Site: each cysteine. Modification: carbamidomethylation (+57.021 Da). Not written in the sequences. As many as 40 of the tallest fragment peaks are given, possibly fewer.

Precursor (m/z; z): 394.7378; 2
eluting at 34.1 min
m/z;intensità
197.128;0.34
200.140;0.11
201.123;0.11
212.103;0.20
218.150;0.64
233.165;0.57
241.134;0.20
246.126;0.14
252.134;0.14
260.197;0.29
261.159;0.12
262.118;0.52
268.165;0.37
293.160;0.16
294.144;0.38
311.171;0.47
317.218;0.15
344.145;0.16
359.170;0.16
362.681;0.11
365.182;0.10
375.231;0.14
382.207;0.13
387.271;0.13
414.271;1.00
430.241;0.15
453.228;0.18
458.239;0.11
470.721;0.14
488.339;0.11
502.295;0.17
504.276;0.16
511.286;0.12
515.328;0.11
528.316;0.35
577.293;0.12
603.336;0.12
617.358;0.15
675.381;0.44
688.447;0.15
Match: IFNPVAK
Confidence: 99%
Calculated monoisotopic mass: 787.4592 Da | Explained intensity: 51% | Bonds covered: 5 of 6 | Source protein: Uncharacterized protein (LMXM_01_0540, E9AJE1) | Taxon: Leishmania mexicana | Observed mass: 787.461 Da | Order taken from the database: A6-K7
Peak assignments: 414.271 [y(4)], 218.150 [y(2)], 233.165 [a(2)], 311.171 [int(NPV)], 675.381 [y(6)], 268.165 [int(PVA)], 528.316 [y(5)], 359.170 [int(FNP)], 317.218 [y(3)], 382.207 [int(NPVA)], 511.286 [y(5)-NH3], 261.159 [b(2)], 201.123 [y(2)-NH3], 200.140 [y(2)-H2O], 458.239 [int(FNPV)]

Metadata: Species: Leishmania mexicana MHOM/GT/2001/U1103. Recorded for this sample: strain: MHOM/GT/2001/U1103 Cas9 T7; material: flagellar skeletons (axonemes) of promastigotes; genotype: parental (Cas9 T7); extract: detergent- and salt-insoluble flagellar skeleton fraction. Protease used: trypsin. Measured on Q Exactive (HCD).